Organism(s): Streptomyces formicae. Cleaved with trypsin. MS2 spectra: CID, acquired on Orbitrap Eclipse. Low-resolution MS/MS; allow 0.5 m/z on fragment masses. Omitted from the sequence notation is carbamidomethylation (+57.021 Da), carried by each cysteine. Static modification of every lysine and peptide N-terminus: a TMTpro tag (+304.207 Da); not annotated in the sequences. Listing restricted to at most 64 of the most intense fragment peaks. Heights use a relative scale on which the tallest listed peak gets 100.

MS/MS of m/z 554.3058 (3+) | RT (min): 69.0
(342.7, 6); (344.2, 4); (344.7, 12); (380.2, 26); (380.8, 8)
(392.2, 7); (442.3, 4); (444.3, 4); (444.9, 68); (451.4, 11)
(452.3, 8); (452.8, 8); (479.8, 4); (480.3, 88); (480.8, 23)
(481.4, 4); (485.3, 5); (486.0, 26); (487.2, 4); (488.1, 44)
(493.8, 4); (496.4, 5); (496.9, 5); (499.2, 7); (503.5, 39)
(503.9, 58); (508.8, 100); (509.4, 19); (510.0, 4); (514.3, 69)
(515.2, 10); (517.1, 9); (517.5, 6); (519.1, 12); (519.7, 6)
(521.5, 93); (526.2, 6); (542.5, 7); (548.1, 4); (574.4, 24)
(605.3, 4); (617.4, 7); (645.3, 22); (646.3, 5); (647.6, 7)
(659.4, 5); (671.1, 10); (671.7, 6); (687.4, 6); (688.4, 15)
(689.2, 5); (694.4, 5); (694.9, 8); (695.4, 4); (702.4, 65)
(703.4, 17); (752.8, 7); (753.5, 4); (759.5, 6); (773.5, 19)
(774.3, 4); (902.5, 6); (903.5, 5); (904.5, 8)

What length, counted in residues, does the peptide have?
A total of 14 residues.

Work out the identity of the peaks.
344.7,b5^2
380.2,b6^2
444.9,b7^2
480.3,b8^2
508.8,b9^2
514.3,y4
515.2,y4 13C
574.4,b10^2
617.4,b4
645.3,y5
646.3,y5 13C
688.4,b5
689.2,b5 13C
702.4,y6
703.4,y6 13C
759.5,b6
773.5,y7
774.3,y7 13C
902.5,y8

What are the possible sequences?
IAGAAAEAGMPLER 0.99

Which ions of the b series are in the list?
b4, b5, b6, b7, b8, b9 and b10.

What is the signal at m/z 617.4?
m/z 617.4 is due to b4, that is, the first 4 residues (IAGA), charge 1+.